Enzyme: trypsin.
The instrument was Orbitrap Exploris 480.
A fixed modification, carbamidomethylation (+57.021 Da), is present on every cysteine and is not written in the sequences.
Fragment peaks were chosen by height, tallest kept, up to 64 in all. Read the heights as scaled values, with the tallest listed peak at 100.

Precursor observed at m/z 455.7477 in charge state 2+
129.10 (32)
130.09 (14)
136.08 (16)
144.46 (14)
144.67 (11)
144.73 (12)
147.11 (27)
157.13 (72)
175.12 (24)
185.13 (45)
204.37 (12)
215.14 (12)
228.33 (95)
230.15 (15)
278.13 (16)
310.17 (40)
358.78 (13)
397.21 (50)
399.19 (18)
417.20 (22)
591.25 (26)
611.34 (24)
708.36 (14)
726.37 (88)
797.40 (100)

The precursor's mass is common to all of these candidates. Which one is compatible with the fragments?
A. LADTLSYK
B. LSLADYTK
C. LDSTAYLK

The answer is A. In terms of matched b and y ions, the counts are 7 for A, 2 for B and 3 for C.

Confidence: 99%
Annotation: 129.10 = y1-18; 130.09 = y1-17; 136.08 = imm(Y); 147.11 = y1; 157.13 = a2; 185.13 = b2; 215.14 = internal TL; 310.17 = y2; 397.21 = y3; 417.20 = internal DTLS; 611.34 = y5; 708.36 = y6-18; 726.37 = y6; 797.40 = y7